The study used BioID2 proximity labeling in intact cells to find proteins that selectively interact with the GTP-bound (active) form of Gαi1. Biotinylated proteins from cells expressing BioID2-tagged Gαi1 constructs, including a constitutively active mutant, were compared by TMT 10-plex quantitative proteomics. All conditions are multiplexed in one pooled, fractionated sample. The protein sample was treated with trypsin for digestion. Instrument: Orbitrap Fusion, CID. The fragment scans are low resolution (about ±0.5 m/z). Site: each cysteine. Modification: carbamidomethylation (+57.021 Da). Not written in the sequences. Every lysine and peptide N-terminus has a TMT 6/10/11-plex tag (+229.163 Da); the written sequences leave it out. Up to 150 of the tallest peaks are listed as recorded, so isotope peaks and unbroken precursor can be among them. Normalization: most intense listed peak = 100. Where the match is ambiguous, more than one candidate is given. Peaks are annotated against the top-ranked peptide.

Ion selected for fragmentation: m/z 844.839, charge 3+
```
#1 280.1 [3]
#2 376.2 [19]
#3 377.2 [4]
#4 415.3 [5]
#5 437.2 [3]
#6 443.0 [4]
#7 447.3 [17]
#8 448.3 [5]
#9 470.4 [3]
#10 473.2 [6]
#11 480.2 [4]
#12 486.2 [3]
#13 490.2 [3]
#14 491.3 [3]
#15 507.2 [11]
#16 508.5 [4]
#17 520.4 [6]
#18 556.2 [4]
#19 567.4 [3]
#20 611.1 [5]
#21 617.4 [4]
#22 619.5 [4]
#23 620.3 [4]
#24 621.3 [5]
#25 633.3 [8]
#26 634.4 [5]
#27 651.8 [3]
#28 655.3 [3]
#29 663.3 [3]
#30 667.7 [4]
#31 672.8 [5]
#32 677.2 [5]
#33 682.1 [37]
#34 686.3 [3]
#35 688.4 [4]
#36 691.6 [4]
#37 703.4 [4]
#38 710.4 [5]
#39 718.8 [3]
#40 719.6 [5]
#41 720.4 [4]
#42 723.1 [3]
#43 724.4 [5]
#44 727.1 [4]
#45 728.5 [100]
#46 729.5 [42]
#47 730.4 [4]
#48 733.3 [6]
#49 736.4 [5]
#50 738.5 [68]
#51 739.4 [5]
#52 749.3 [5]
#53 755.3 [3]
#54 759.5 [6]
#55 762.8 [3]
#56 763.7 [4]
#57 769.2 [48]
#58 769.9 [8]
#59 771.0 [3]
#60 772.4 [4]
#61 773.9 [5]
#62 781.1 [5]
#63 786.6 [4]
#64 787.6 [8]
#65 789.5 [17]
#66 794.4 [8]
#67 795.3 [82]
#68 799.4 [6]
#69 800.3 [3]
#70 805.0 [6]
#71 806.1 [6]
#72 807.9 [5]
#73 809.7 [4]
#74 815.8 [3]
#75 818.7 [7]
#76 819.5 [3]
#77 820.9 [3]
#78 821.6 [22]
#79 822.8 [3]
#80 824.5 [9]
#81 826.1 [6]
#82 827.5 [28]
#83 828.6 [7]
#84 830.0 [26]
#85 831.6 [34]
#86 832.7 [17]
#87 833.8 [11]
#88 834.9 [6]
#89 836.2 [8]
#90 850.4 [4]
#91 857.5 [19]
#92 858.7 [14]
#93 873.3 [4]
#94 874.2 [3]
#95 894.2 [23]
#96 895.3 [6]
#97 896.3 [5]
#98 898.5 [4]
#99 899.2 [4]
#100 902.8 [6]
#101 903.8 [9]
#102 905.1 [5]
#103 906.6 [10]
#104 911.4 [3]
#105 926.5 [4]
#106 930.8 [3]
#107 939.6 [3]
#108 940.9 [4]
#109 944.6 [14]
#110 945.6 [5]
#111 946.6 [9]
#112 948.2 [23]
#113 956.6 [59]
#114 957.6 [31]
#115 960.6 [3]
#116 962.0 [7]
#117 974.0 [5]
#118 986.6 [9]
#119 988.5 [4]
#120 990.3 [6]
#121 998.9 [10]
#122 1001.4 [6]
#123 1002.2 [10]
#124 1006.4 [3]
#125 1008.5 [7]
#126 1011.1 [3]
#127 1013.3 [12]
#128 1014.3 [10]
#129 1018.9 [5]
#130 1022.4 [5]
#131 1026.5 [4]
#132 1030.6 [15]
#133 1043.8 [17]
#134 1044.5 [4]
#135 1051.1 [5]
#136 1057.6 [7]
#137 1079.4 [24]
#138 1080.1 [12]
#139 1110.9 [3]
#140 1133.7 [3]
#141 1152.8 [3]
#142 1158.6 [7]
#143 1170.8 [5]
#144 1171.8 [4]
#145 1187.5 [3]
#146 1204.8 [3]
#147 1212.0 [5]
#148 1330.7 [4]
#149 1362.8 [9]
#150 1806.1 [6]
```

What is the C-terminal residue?
That is lysine (K).

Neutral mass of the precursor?
2531.495 Da, where the mass equals 3 times (m/z − 1.00728).

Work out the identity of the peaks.
376.2: y1 +K | 447.3: y2 +A | 728.5: y5 +PLA | 857.5: y6 +E | 944.6: y7 +S | 1057.6: y8 +L | 1170.8: y9 +L | 789.5: y13^2 | 1080.1: y19^2 | 827.5: b7 | 956.6: b8 +E | 1362.8: b12 | 682.1: b12^2 | 738.5: b13^2 +L | 795.3: b14^2 +L | 1043.8: b19^2 | 1079.4: b20^2 +A | 710.4: y5-H2O | 926.5: y7-H2O | 894.2: b16-H2O^2 | 377.2: y1 13C | 448.3: y2 13C | 729.5: y5 13C | 828.6: b7 13C | 945.6: y7 13C | 957.6: b8 13C | 1171.8: y9 13C

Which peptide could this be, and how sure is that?
SGPVSVAEPPLVLLSEPLAAK
Estimated probability: 99%
Alternative assignments: none

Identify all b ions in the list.
b7, b8, b12, b13, b14, b19 and b20.

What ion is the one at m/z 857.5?
m/z 857.5 corresponds to y6, i.e. the last 6 residues (EPLAAK), charge 1+.